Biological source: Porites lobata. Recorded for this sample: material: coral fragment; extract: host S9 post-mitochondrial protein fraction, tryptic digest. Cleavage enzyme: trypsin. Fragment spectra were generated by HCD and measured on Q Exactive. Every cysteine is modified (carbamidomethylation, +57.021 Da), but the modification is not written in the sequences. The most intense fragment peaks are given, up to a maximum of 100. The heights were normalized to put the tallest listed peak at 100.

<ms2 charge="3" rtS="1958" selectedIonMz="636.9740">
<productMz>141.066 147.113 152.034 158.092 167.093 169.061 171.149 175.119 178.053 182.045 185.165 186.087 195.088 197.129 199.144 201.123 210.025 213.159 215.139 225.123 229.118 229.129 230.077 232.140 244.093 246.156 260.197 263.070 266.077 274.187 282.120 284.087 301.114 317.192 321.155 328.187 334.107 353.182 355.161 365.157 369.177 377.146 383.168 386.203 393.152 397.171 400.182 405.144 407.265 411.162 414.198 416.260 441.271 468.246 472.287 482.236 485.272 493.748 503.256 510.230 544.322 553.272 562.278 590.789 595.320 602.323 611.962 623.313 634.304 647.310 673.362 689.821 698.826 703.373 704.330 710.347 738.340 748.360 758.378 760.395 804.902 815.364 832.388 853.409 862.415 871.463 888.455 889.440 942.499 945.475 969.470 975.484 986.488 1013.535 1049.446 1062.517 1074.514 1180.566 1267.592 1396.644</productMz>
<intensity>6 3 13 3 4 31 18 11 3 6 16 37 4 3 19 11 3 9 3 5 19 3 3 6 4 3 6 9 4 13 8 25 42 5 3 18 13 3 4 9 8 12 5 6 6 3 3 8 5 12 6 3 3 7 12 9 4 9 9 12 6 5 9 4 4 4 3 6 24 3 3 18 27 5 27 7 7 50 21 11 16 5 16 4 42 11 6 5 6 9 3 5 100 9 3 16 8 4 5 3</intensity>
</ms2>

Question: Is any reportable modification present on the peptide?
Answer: No, there is none to report.

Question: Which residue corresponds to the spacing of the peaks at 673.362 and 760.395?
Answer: Between the peaks lies a gap of 87.033, matching serine (S), for which the residue mass is 87.032.

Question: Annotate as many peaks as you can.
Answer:
y1 +R	175.12
y2 +A	246.16
y3 +A	317.19
y4 +V	416.26
y5 +Q	544.32
y6 +E	673.36
y7 +S	760.40
y8 +E	889.44
y9 +P	986.49
y9++	493.75
y10++ +H	562.28
y11 +G	1180.57
y11++	590.79
y12 +S	1267.59
y12++	634.30
y13 +E	1396.64
y13++	698.83
y14++ +V	748.36
y15++ +L	804.90
y16++ +D	862.42
b2 +GQ	186.09
b3 +D	301.11
b4 +L	414.20
b16++	832.39
y2-NH3	229.13
y9-NH3	969.47
y10-H2O++	553.27
y13-H2O++	689.82
y16-H2O++	853.41
b2-NH3	169.06
b3-NH3	284.09
b4-NH3	397.17
a2	158.09
a4	386.20
internal-GH-CO	167.09
internal-LV-CO	185.17
internal-GH	195.09
internal-DL-CO	201.12
internal-LV	213.16
internal-DL	229.12
internal-QD	244.09
internal-SGH	282.12
internal-DLV	328.19
internal-ESGH	411.16

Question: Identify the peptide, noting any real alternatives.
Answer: GQDLVESGHPESEQVAAR
Probability correct: 99%